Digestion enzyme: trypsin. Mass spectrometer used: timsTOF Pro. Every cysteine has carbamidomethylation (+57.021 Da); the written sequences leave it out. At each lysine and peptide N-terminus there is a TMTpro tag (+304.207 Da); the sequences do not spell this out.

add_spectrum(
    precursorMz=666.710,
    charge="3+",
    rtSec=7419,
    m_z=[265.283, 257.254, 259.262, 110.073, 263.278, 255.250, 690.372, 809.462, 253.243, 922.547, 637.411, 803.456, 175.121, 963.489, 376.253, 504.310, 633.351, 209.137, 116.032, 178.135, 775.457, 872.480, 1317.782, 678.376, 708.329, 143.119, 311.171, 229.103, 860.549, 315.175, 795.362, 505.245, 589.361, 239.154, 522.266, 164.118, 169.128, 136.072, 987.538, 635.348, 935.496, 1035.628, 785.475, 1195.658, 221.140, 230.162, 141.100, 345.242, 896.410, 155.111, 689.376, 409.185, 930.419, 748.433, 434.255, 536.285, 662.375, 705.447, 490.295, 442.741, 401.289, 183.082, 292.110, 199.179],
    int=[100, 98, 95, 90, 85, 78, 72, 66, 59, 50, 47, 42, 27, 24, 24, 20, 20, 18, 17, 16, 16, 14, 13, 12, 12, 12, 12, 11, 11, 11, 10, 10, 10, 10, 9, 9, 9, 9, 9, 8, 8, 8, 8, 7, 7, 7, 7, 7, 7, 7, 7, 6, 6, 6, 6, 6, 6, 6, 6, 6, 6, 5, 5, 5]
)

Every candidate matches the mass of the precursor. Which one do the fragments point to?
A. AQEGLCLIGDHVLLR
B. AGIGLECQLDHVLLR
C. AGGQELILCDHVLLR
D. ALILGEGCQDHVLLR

AQEGLCLIGDHVLLR, choice A. b and y ions with a match: 13 for A, 4 for B, 5 for C and 4 for D.

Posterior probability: 0.99
What each peak is:
110.073: H immonium
175.121: y1
376.253: b1
401.289: y3
409.185: GDHV internal
504.310: b2
633.351: b3
637.411: y5
662.375: a4
690.372: b4
775.457: a5
803.456: b5
809.462: y7
922.547: y8
935.496: a6
963.489: b6
1035.628: y9
1195.658: y10